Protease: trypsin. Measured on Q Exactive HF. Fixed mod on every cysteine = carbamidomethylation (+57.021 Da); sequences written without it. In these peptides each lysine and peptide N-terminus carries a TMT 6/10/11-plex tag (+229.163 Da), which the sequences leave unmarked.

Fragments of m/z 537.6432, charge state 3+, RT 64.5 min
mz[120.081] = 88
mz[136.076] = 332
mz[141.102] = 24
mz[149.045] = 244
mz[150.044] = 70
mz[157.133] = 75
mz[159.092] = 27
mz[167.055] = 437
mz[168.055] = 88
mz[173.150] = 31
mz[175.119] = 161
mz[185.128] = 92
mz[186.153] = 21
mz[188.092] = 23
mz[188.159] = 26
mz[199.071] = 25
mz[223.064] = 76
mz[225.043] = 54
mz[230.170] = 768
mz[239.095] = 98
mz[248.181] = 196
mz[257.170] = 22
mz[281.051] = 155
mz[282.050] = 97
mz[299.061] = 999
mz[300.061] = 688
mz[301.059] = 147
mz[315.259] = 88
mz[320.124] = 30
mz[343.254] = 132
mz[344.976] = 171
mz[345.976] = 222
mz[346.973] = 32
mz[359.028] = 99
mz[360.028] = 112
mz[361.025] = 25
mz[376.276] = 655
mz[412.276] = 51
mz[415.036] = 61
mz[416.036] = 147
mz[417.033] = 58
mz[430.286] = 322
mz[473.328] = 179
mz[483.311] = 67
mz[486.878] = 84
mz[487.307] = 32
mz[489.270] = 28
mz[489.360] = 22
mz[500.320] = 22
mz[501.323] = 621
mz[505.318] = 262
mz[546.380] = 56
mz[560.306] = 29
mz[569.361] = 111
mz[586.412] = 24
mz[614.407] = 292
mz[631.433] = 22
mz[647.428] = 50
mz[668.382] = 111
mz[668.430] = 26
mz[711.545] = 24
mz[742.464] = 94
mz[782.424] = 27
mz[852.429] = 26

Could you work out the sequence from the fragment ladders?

Converting the precursor at m/z 537.6432 (3+) to neutral mass gives 1609.908 Da.

y series, C-terminal residue first, counted from water plus a proton (19.018):
y1 376.276: +357.258 = K(+229.16)
y2 505.318: +129.042 = E
y3 668.382: +163.064 = Y
y4 782.424: +114.042 = N
Step from the final y ion to the whole peptide (MH+): 828.49 = unidentified residues

b series, N-terminal end first, starting from the mass of a proton (1.007):
b1 343.254: +342.247 = L/I with the terminal +229.16
b2 430.286: +87.032 = S
b3 501.323: +71.037 = A
b4 614.407: +113.084 = L/I
b5 742.464: +128.057 = Q

Between the cleavages of b 742.464 and y 782.424, by the precursor mass: 87.03 = S

The peptide LSALQSNYEK is the match, with a theoretical mass of 1609.908 Da. The mass differences alone cannot distinguish L from I.

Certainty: almost certain
Peak labels:
m/z 376.276: y1+
m/z 505.318: y2+
m/z 668.382: y3+
m/z 782.424: y4+
m/z 343.254: b1+
m/z 430.286: b2+
m/z 501.323: b3+
m/z 614.407: b4+
m/z 742.464: b5+
m/z 487.307: y2-H2O+
m/z 852.429: y5-NH3+
m/z 412.276: b2-H2O+
m/z 483.311: b3-H2O+
m/z 315.259: a1+
m/z 473.328: a3+
m/z 586.412: a4+
m/z 136.076: Imm-Y
m/z 230.170: whole tag